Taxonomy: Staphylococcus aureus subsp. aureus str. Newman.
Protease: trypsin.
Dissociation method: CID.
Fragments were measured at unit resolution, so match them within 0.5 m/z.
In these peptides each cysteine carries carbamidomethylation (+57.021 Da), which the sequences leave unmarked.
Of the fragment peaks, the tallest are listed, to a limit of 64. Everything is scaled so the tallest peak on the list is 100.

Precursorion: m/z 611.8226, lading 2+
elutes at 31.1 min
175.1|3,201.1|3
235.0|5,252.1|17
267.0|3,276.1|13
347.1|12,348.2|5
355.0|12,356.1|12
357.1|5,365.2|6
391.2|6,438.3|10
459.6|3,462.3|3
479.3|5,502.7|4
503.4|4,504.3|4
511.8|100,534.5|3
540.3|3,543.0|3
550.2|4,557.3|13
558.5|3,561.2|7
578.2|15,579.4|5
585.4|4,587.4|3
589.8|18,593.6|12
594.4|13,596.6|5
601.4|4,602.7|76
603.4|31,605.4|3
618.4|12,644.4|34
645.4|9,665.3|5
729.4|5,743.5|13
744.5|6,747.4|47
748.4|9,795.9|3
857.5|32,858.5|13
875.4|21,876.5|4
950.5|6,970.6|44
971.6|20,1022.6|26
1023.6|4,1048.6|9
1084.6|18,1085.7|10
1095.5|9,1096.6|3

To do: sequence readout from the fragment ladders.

The precursor ion at m/z 611.8226 carries charge 2+, so its neutral mass is 1221.631 Da.

y series, read from the C-terminus, beginning at water plus a proton (19.018):
y1 175.1: +156.1 = R
y3 391.2: +216.1 = tentatively D + T, or E + S, order unknown
y4 504.3: +113.1 = L/I
y5 618.4: +114.1 = N
y6 747.4: +129.0 = E
y7 875.4: +128.0 = K/Q
y8 1022.6: +147.2 = F
The last y ion falls 200.0 short of MH+, which corresponds to tentatively A + E, or L/I + S, or T + V, order unknown

b series (read from the N-terminus; start 1.007, a proton):
b2 201.1: +200.1 = tentatively A + E, or L/I + S, or T + V, order unknown
b ion 605.4: +404.3 = a stretch of undetermined residues
b ion 1048.6: +443.2 = a stretch of undetermined residues
The gap from the last b ion to the whole peptide (MH+, less water) is 156.0, which corresponds to R

Result: <200.1>F(K/Q)ENL<216.1>R, incomplete where a mass is shown. L is written for L/I.

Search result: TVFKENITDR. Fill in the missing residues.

TV accounts for the 200.1 gap (calc. 200.116).
TD accounts for the 216.1 gap (calc. 216.075).
Whole peptide: calculated 1221.635 Da, measured 1221.631.

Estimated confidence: secure
Explained peaks: y1 at 175.1; b2 at 201.1; y3 at 391.2; y7++ at 438.3; y4 at 504.3; y8++ at 511.8; b5-H2O at 587.4; y5-NH3 at 601.4; precursor-H2O++ at 602.7; b5 at 605.4; y5 at 618.4; y6-H2O at 729.4; y6 at 747.4; y6 isotope at 748.4; y7 at 875.4; y7 isotope at 876.5; y8 at 1022.6; y8 isotope at 1023.6; b9 at 1048.6